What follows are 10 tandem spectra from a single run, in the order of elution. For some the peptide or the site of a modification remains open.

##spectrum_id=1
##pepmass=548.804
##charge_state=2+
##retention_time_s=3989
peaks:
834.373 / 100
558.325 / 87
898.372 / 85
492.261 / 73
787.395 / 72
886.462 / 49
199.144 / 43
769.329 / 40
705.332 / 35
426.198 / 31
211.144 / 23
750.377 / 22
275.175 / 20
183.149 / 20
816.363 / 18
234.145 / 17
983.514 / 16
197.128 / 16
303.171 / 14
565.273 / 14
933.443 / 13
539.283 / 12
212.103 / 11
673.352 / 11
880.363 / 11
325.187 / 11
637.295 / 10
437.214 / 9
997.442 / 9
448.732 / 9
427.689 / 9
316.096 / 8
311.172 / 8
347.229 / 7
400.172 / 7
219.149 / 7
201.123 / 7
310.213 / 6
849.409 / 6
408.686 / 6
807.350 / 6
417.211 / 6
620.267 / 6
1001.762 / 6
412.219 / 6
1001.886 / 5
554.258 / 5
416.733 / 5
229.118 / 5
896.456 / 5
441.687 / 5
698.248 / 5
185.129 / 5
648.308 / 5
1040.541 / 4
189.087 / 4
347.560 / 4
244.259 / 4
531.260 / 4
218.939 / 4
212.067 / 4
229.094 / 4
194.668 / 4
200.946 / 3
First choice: LPVNDPNISK
Confidence: 0.99
Peak identities:
mz,ion
183.149,a2
211.144,b2
234.145,y2
310.213,b3
311.172,int. PVN
325.187,int. PNI
347.229,y3
412.219,int. PNIS
426.198,int. PVND
492.261,y9++
539.283,b5
558.325,y5
637.295,int. PVNDPN
673.352,y6
750.377,b7
787.395,y7
886.462,y8
983.514,y9
Likely also present: VVEGM[Oxidation]QFDR (2+, m/z 548.76): b2 199.144, y3 437.214, y4 565.273, y6 769.329, y7 898.372, y8 997.442

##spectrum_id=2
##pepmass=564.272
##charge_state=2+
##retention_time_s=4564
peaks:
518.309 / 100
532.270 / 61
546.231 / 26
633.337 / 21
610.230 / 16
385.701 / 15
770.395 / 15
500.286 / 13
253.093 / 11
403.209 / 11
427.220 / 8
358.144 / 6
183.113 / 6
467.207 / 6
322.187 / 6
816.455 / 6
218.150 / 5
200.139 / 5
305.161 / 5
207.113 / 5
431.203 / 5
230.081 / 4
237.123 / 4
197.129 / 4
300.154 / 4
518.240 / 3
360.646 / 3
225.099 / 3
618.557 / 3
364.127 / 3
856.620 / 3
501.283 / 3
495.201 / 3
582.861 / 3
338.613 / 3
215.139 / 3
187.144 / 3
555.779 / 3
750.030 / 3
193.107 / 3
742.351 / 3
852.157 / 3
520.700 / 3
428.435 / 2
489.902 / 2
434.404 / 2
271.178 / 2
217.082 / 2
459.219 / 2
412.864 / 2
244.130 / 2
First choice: [Gln->pyro-Glu]-QVM[Oxidation]HDPVFR
Confidence: 0.90
Peak identities:
mz,ion
183.113,a2
197.129,int. PV
225.099,int. HD-CO
253.093,int. HD
305.161,y2-NH3
322.187,y2
358.144,b3
385.701,y6++
427.220,y7-CH4SO++
431.203,b4-CH4SO
459.219,y7++
467.207,a4
495.201,b4
501.283,y4-NH3
518.309,y4
532.270,precursor-CH4SO++
546.231,b5-CH4SO
610.230,b5
633.337,y5
742.351,b7-CH4SO
770.395,y6

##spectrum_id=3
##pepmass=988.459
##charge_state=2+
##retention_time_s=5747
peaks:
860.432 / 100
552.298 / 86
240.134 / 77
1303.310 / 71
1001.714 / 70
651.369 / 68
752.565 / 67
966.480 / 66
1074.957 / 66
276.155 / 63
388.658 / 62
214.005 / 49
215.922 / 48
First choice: TAQSEAGM[Oxidation]AFGNSGVYIEK
Confidence: 0.60
Next best: other (0.40)
Peak identities:
mz,ion
276.155,y2
552.298,y4
651.369,y5
966.480,y9

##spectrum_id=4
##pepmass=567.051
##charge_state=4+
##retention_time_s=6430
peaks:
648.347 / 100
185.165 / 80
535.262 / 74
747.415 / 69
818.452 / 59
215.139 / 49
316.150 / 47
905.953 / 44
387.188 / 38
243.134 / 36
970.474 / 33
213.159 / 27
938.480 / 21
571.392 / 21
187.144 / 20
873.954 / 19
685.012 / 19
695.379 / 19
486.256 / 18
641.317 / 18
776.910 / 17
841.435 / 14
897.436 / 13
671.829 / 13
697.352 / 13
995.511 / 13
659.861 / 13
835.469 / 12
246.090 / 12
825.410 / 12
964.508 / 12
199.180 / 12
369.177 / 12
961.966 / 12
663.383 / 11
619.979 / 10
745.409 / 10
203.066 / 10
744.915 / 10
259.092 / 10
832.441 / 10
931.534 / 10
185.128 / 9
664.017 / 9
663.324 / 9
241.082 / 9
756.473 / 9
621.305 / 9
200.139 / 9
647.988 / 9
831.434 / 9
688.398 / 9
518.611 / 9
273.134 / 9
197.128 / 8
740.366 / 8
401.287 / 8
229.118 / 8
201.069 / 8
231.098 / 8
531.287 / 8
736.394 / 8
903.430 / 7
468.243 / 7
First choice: VILEEEYAAKREEM[Oxidation]LANIK
Confidence: 0.90
Peak identities:
mz,ion
185.165,a2
213.159,b2
659.861,y11++
663.383,y12-CH4SO++
685.012,y17+++
695.379,y12++
744.915,y13-CH4SO++
776.910,y13++
841.435,y14++
873.954,y15-CH4SO++
897.436,y15-NH3++
905.953,y15++
938.480,y16-CH4SO++
961.966,y16-NH3++
970.474,y16++

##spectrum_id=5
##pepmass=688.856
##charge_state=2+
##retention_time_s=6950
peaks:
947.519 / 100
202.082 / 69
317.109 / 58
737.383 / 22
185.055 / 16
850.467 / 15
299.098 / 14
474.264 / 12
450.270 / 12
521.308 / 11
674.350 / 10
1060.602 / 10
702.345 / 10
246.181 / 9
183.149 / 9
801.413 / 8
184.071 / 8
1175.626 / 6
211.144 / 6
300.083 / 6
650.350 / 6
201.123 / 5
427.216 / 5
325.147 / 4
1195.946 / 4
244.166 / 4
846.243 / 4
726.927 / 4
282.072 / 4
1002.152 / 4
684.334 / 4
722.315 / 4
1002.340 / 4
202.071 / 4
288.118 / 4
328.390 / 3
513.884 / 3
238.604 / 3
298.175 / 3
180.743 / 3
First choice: NSDLPLSEAGFVK
Confidence: 0.99
Peak identities:
mz,ion
183.149,int. LP-CO
184.071,b2-H2O
185.055,b2-NH3
201.123,int. LS
202.082,b2
211.144,int. LP
246.181,y2
288.118,int. SEA
298.175,int. PLS
299.098,b3-H2O
300.083,b3-NH3
317.109,b3
427.216,int. PLSE
450.270,y4
474.264,y9++
521.308,y5
650.350,y6
737.383,y7
850.467,y8
947.519,y9
1060.602,y10
1175.626,y11

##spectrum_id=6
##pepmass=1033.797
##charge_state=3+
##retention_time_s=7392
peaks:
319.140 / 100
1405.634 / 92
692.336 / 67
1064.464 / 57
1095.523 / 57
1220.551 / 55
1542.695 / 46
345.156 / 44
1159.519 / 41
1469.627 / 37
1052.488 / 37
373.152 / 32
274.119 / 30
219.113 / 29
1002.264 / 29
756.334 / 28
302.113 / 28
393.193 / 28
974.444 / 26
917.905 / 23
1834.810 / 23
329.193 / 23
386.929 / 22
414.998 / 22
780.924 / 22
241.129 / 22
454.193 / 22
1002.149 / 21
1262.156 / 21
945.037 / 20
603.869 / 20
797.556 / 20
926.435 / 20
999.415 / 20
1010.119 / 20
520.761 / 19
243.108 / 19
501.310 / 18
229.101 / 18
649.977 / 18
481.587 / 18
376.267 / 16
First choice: GNFAAEDNIGVLYEHGQGVEQDYAEAM[Oxidation]R
Confidence: 0.60
Next best: other (0.40)
Peak identities:
mz,ion
243.108,int. GQG
302.113,b3-NH3
319.140,b3
329.193,y3-CH4SO
373.152,b4-NH3
393.193,y3
692.336,y6-CH4SO
756.334,y6
999.415,y8
1064.464,y9-CH4SO
1220.551,y11-CH4SO
1405.634,y13-CH4SO
1469.627,y13
1542.695,y14-CH4SO
1834.810,y16-CH4SO

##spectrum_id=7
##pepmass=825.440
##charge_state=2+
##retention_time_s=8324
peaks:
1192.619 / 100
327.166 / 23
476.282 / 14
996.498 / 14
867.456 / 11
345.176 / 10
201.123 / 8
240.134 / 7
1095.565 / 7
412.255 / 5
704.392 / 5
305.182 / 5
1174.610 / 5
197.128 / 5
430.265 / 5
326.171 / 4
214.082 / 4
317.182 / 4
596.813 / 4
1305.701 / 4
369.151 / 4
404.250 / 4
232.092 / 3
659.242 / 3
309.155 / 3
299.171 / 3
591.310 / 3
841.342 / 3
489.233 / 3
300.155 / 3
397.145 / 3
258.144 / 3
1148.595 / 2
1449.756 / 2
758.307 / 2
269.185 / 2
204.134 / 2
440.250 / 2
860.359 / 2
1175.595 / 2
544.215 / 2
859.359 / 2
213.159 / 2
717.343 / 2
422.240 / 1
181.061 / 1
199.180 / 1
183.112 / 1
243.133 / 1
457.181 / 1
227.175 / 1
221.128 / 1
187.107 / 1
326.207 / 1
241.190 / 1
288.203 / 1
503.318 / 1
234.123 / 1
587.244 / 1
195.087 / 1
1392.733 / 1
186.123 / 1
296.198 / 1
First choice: LSGSIPVEYLDSTIR
Confidence: 0.99
Peak identities:
mz,ion
183.112,b2-H2O
197.128,int. PV
201.123,b2
214.082,int. SGS-H2O
232.092,int. SGS
240.134,b3-H2O
258.144,b3
288.203,y2
317.182,a4
326.171,int. PVE
327.166,b4-H2O
345.176,b4
440.250,b5-H2O
476.282,y4
489.233,int. PVEY
591.310,y5
596.813,y10++
704.392,y6
717.343,int. PVEYLD
867.456,y7
996.498,y8
1095.565,y9
1175.595,y10-NH3
1192.619,y10
1305.701,y11
1392.733,y12
1449.756,y13
Likely also present: SDGHFDVTFTDANGSEHKENFEDVLVVTGK (4+, m/z 824.39): y2 204.134, y3 305.182, b4 397.145, y4 404.250, y5 503.318, b5 544.215, b6 659.242, b7 758.307, b8 859.359

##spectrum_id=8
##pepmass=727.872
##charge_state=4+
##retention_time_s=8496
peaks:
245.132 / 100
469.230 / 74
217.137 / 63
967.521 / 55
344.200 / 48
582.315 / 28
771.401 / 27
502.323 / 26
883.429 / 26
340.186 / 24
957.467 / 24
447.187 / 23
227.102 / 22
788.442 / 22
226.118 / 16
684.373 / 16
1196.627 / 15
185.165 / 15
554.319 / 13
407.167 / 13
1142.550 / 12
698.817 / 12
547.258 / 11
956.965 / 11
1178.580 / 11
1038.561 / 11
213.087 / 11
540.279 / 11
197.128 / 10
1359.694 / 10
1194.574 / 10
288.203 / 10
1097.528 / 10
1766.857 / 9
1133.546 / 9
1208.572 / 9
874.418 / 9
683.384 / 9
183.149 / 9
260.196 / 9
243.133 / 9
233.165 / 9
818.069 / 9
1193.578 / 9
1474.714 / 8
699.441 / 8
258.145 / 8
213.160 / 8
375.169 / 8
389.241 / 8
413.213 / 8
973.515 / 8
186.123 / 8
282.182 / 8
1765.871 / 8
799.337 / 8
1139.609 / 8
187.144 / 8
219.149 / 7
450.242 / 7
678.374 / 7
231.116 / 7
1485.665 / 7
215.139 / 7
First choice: LMVLPAGTNVFPGHDYGTAPVSTIGHEK
Confidence: 0.99
Peak identities:
mz,ion
185.165,int. VL-CO
187.144,int. TI-CO
197.128,int. PV
213.160,int. VL
215.139,int. TI
217.137,a2
226.118,int. PAG
231.116,int. MV
245.132,b2
258.145,y2-H2O
282.182,int. LPA
344.200,b3
407.167,int. PGHD
413.213,y3
540.279,int. PAGTNV
684.373,y6
771.401,y7
818.069,y24+++
874.418,y17-H2O++
883.429,y17++
956.965,y18++
957.467,y18++ isotope
967.521,y9
1038.561,y10
1133.546,y22-H2O++
1139.609,y11
1142.550,y22++
1196.627,y12
1359.694,y13
1474.714,y14
1765.871,y17

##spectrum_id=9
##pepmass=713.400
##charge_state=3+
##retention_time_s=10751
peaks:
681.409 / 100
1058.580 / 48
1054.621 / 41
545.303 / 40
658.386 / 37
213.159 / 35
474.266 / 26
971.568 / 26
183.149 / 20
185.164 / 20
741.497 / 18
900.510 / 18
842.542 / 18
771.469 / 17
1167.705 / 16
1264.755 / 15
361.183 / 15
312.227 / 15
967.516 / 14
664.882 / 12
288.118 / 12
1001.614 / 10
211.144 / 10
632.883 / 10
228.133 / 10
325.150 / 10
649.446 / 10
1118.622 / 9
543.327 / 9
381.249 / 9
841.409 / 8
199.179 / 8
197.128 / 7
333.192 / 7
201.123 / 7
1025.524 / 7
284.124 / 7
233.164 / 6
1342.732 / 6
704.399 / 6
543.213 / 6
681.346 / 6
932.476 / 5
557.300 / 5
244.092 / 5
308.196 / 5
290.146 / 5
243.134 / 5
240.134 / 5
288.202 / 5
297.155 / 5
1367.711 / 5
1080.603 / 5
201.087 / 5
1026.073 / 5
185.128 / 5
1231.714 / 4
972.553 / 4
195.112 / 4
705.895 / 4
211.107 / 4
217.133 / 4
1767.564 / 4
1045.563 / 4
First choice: VLVIGNEANGISAEILALADR
Confidence: 0.99
Peak identities:
mz,ion
185.164,a2
213.159,b2
288.118,int. SAE
290.146,y2
312.227,b3
361.183,y3
474.266,y4
545.303,y5
658.386,y6
771.469,y7
900.510,y8
967.516,b10
1058.580,y10
1080.603,b11
1342.732,y13
1367.711,b14

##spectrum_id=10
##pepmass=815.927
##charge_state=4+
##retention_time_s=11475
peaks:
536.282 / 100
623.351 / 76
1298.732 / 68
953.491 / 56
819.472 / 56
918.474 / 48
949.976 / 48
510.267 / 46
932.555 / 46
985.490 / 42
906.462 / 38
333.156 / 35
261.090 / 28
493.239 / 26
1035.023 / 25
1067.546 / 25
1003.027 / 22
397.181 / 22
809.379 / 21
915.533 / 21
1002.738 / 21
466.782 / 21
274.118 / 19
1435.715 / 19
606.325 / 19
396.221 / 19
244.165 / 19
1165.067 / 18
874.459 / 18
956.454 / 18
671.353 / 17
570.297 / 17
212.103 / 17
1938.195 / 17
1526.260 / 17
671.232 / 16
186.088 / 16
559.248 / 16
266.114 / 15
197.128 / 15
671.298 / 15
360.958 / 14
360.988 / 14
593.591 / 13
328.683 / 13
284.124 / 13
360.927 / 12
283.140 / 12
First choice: NPANLLPVIMEVASGVRPM[Oxidation]LSVFGTDYPTR
Confidence: 0.90
Peak identities:
mz,ion
186.088,int. AN
197.128,int. PV
212.103,b2
261.090,int. ME
266.114,b3-NH3
283.140,b3
396.221,int. PANL
397.181,b4
493.239,b5-NH3
510.267,b5
536.282,y4
570.297,int. PVIME
606.325,b6-NH3
623.351,b6
809.379,y7
819.472,b8
874.459,y16-CH4SO++
906.462,y16++
915.533,b9-NH3
932.555,b9
949.976,y17++
953.491,y18-CH4SO++
956.454,y8
985.490,y18++
1003.027,y19-CH4SO++
1035.023,y19++
1165.067,y21++
1435.715,y13-CH4SO

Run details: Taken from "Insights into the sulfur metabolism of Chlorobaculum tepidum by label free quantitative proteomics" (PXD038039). Sampled organism(s): Chlorobaculum tepidum TLS. Label-free proteomics of the green sulfur bacterium Chlorobaculum tepidum at different metabolic states: sulfur production (10 h), start (20 h) and end (40 h) of sulfur consumption after incubation. Whole cell lysates and purified extracellular sulfur globules were analysed. Sample conditions: material: whole cell lysate; time: 20 hours post incubation. Protein cleavage by trypsin. Note that fragmentation was by HCD.